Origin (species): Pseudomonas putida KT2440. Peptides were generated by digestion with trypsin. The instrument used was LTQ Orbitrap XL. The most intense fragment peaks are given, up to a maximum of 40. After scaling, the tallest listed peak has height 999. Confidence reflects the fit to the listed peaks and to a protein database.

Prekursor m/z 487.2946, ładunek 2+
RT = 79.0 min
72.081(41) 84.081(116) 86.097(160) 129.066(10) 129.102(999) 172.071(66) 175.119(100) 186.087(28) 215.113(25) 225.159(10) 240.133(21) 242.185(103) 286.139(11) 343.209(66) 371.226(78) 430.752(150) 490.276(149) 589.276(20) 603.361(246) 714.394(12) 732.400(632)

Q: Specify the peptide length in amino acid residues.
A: Residues: 8.

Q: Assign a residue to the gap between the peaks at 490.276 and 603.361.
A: Measured gap 113.085 versus residue mass 113.084: a match to leucine or isoleucine (L/I).

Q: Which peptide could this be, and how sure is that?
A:
1. LKEIFPAR (99%)

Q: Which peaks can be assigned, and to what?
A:
732.400	y6
603.361	y5
86.097	immonium L/I
430.752	y7++
490.276	y4
84.081	immonium K-NH3
242.185	b2
175.119	y1
371.226	b3
343.209	y3
714.394	y6-H2O
225.159	b2-NH3

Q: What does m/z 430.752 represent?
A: Identity of m/z 430.752: y7++ - the last 7 residues (KEIFPAR), charge 2+.

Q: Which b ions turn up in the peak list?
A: b2 and b3.